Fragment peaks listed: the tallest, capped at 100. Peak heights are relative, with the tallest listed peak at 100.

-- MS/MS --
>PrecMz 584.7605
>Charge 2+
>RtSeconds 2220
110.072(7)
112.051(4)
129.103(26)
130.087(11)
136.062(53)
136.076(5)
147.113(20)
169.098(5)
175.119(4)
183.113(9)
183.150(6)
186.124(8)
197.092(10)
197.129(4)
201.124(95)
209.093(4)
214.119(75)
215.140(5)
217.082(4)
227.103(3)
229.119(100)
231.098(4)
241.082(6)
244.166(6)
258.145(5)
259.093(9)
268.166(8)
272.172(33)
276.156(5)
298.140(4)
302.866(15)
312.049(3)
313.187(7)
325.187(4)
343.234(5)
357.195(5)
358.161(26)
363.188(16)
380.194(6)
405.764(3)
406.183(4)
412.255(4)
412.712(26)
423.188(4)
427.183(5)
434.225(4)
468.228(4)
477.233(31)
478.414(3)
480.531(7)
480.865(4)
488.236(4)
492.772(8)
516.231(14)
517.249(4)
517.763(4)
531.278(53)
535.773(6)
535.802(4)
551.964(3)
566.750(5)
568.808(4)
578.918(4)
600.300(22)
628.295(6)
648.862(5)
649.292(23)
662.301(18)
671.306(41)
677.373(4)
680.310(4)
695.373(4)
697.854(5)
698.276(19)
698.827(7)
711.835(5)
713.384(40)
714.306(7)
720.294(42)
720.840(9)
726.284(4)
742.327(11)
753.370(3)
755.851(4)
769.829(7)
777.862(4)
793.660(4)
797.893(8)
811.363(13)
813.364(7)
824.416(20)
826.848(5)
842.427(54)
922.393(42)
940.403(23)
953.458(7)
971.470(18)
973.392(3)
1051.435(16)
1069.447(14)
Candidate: VEELS(ph)PASEK (99%)
PTMs: phosphorylation on S5
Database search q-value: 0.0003
Protein match: Bcl-2-like protein 13 (BCL2L13, Q9BXK5)
Taxon: Homo sapiens
Neutral mass: 1167.506 Da
Peak assignments:
147.113	y1 +K
276.156	y2 +E
363.188	y3 +S
434.225	y4 +A
531.278	y5 +P
698.276	y6 +S(ph)
811.363	y7 +L
406.183	y7++
940.403	y8 +E
1069.447	y9 +E
229.119	b2 +VE
358.161	b3 +E
129.103	y1-H2O
130.087	y1-NH3
258.145	y2-H2O
600.300	y6-H3PO4
713.384	y7-H3PO4
357.195	y7-H3PO4++
842.427	y8-H3PO4
922.393	y8-H2O
971.470	y9-H3PO4
1051.435	y9-H2O
201.124	a2
535.773	precursor-H3PO4++
169.098	int(PA)
217.082	int(SE)
231.098	int(EE-CO)
241.082	int(EE-H2O)
259.093	int(EE)

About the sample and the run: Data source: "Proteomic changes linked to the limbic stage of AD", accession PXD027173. The sample was taken from Homo sapiens. Experimental condition: material: brain tissue, entorhinal cortex; clinical group: Alzheimer's disease (Braak stage III-IV); extract: Fe(III)-IMAC phosphopeptide enrichment. Proteins were subjected to digestion with trypsin. Fragmentation was carried out by HCD, with Q Exactive HF as the instrument.